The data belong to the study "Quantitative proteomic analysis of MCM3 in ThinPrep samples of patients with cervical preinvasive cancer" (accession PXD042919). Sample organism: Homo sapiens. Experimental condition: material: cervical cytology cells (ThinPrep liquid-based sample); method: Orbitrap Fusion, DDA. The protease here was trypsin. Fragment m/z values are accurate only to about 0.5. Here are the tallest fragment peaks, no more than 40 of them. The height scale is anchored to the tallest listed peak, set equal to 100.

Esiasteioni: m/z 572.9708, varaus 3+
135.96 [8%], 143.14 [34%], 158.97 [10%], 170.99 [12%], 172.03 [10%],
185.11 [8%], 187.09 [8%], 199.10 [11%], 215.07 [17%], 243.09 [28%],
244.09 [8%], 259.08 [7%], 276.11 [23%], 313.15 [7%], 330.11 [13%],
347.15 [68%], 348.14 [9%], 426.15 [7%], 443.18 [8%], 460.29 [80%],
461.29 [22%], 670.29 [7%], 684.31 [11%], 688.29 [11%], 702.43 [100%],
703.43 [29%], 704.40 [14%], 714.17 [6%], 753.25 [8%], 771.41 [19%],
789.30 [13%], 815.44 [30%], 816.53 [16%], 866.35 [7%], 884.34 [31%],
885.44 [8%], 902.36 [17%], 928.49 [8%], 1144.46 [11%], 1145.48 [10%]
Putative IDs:
1) GLGTDEDTLIEILASR(+14.02) (prob. 0.90)
Modifications: methylation on R16; Calculated monoisotopic mass: 1715.8941 Da; Mass error: -2.1 ppm; Explained intensity: 74%
Peak identities: {"276.11": "y2 +SR(+14.02)", "347.15": "y3 +A", "460.29": "y4 +L", "702.43": "y6 +EI", "815.44": "y7 +I", "928.49": "y8 +L", "170.99": "b2 +GL", "688.29": "b7", "789.30": "b8 +T", "902.36": "b9 +L", "1144.46": "b11 +IE", "259.08": "y2-NH3", "330.11": "y3-NH3", "684.31": "y6-H2O", "426.15": "b5-H2O", "670.29": "b7-H2O", "884.34": "b9-H2O", "143.14": "a2", "461.29": "y4 13C", "703.43": "y6 13C", "816.53": "y7 13C", "885.44": "b9-H2O 13C"}